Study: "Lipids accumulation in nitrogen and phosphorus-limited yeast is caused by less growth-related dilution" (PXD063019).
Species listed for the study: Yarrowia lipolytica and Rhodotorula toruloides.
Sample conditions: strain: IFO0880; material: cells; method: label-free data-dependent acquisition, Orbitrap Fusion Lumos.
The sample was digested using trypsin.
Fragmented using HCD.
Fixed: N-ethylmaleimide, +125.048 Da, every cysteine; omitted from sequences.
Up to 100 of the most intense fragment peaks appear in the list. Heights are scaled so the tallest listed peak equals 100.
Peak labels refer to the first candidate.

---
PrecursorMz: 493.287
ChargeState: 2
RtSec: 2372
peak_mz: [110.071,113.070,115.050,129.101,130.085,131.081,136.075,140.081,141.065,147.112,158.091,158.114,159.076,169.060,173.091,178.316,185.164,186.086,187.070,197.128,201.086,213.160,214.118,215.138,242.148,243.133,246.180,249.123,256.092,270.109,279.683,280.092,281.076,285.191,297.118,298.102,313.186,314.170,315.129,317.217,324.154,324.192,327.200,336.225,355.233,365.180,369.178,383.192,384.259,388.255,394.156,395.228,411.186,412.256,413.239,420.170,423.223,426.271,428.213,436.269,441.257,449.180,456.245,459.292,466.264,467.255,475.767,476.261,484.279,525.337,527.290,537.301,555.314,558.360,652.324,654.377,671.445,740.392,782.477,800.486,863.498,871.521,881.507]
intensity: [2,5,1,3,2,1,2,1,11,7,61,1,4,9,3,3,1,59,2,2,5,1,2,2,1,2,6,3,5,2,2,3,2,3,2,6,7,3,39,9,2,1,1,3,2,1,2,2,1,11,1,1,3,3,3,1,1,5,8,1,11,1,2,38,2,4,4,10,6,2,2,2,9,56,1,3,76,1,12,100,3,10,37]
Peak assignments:
- 147.112: y1
- 246.180: y2
- 317.217: y3
- 388.255: y4
- 459.292: y5
- 558.360: y6
- 279.683: y6^2
- 671.445: y7
- 336.225: y7^2
- 800.486: y8
- 871.521: y9
- 436.269: y9^2
- 186.086: b2
- 315.129: b3
- 428.213: b4
- 740.392: b8
- 129.101: y1-H2O
- 130.085: y1-NH3
- 782.477: y8-H2O
- 169.060: b2-NH3
- 297.118: b3-H2O
- 298.102: b3-NH3
- 411.186: b4-NH3
- 652.324: b7-NH3
- 158.091: a2
- 484.279: precursor-H2O^2
- 173.091: internal AE-CO
- 185.164: internal LV-CO
- 201.086: internal AE
- 213.160: internal LV
- 214.118: internal AAA
- 215.138: internal EL-CO
- 242.148: internal VAA
- 243.133: internal EL
- 313.186: internal VAAA
- 314.170: internal AEL
- 355.233: internal LVAA
- 413.239: internal AELV
Sequence: NAELVAAAVK
Confidence: almost certain, 99%
Other contenders: none close
Mods: none
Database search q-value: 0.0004
Measured neutral mass: 984.559 Da